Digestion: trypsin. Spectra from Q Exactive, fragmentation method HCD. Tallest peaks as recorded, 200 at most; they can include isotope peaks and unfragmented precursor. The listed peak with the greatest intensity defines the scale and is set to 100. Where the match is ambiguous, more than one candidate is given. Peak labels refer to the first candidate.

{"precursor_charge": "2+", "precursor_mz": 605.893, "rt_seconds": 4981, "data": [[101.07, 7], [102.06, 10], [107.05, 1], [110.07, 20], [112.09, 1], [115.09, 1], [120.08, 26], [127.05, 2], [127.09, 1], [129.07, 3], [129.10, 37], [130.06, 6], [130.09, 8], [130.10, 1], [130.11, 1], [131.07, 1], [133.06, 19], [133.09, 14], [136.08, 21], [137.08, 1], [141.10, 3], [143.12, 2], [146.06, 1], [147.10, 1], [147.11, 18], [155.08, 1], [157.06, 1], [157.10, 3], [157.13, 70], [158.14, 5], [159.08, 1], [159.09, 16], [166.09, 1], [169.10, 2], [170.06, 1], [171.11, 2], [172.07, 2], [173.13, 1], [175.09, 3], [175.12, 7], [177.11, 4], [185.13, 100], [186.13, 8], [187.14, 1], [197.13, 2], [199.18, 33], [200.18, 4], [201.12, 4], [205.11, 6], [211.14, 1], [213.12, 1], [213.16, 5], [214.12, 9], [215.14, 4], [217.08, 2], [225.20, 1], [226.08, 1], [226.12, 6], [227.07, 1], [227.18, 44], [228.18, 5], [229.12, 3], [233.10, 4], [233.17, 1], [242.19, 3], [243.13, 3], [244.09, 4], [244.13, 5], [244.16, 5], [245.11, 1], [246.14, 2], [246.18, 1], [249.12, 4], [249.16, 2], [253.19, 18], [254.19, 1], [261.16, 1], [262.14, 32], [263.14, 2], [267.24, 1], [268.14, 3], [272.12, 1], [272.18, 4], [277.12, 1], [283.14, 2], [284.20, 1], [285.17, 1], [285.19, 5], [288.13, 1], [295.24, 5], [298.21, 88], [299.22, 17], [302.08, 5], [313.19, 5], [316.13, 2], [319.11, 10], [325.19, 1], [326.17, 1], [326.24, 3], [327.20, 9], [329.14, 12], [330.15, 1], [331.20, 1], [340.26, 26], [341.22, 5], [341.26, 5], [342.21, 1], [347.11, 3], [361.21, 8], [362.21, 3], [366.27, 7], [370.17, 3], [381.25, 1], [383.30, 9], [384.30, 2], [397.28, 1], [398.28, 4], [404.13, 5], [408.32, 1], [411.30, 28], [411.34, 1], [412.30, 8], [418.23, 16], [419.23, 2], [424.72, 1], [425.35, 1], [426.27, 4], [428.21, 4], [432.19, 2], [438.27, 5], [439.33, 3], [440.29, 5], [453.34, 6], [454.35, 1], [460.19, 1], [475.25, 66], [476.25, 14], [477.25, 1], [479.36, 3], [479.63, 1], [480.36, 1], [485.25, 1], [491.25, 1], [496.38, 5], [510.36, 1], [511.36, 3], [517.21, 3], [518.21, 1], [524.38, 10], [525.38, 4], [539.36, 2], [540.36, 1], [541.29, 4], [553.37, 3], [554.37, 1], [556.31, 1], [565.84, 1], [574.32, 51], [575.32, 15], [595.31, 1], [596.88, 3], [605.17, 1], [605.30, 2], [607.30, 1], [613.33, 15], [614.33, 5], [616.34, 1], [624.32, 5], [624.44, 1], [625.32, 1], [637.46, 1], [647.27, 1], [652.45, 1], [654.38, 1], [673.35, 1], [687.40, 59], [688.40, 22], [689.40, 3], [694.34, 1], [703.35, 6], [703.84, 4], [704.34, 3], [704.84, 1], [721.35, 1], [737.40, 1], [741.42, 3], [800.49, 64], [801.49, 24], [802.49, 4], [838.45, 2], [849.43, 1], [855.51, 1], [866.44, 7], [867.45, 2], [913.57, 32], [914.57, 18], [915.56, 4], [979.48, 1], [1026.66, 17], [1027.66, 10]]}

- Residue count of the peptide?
  Residue count: 12.

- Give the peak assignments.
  [(129.10, "y1-H2O"), (130.09, "y1-NH3"), (147.11, "y1"), (157.10, "internal VG"), (157.13, "a2"), (158.14, "a2 iso1"), (185.13, "b2"), (186.13, "b2 iso1"), (199.18, "internal LL-CO"), (200.18, "internal LL-CO iso1"), (213.16, "internal LV"), (214.12, "internal VGG"), (227.18, "internal LL"), (228.18, "internal LL iso1"), (244.13, "y2-H2O"), (245.11, "y2-NH3"), (262.14, "y2"), (263.14, "y2 iso1"), (272.12, "internal GVD"), (298.21, "b3"), (299.22, "b3 iso1"), (313.19, "internal VGGV"), (326.24, "internal LLV"), (327.20, "internal LVGG"), (329.14, "internal GGVD"), (330.15, "internal GGVD iso1"), (340.26, "internal LLL"), (341.26, "internal LLL iso1"), (361.21, "y3"), (383.30, "a4"), (384.30, "a4 iso1"), (411.30, "b4"), (412.30, "b4 iso1"), (418.23, "y4"), (419.23, "y4 iso1"), (439.33, "internal LLLV"), (453.34, "internal LLLL"), (454.35, "internal LLLL iso1"), (475.25, "y5"), (476.25, "y5 iso1"), (496.38, "a5"), (524.38, "b5"), (525.38, "b5 iso1"), (556.31, "y6-H2O"), (574.32, "y6"), (575.32, "y6 iso1"), (637.46, "b6"), (687.40, "y7"), (688.40, "y7 iso1"), (689.40, "y7 iso2"), (800.49, "y8"), (801.49, "y8 iso1"), (802.49, "y8 iso2"), (913.57, "y9"), (914.57, "y9 iso1"), (1026.66, "y10"), (1027.66, "y10 iso1")]

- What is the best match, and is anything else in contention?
  ALLLLLVGGVDK
Confidence: almost certain, 99%
Other possibilities: -

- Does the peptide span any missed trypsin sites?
  Missed cleavages: none.